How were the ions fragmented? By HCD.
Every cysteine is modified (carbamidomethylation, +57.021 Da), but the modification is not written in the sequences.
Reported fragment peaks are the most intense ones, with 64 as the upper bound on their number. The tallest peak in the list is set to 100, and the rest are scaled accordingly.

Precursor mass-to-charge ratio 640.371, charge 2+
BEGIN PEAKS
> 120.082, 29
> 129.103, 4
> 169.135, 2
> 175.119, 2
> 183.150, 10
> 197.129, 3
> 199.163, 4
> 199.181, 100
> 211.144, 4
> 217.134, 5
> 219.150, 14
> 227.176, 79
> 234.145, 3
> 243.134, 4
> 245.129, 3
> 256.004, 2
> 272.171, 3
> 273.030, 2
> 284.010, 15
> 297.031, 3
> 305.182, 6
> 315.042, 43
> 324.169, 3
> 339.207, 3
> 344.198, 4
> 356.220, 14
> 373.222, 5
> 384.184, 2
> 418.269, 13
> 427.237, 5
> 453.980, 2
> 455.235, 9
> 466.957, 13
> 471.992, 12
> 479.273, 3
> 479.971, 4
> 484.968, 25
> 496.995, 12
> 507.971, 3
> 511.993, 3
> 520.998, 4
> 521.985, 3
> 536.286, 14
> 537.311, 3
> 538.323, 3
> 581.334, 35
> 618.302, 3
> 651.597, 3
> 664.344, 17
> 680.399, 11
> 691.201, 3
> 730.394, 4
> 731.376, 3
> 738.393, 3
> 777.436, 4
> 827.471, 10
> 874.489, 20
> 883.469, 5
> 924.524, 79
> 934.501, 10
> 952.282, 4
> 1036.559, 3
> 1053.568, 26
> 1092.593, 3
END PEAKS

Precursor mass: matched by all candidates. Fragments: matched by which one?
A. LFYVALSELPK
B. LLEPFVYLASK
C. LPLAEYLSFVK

(B)

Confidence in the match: confident
Ions assigned:
ion	m/z
immonium F	120.082
y1-H2O	129.103
a2	199.181
int. PF-CO	217.134
b2	227.176
y2	234.145
int. LE	243.134
int. PF	245.129
y3	305.182
int. PFV	344.198
b3	356.220
y4	418.269
y5	581.334
y6	680.399
y7	827.471
y8	924.524
y9	1053.568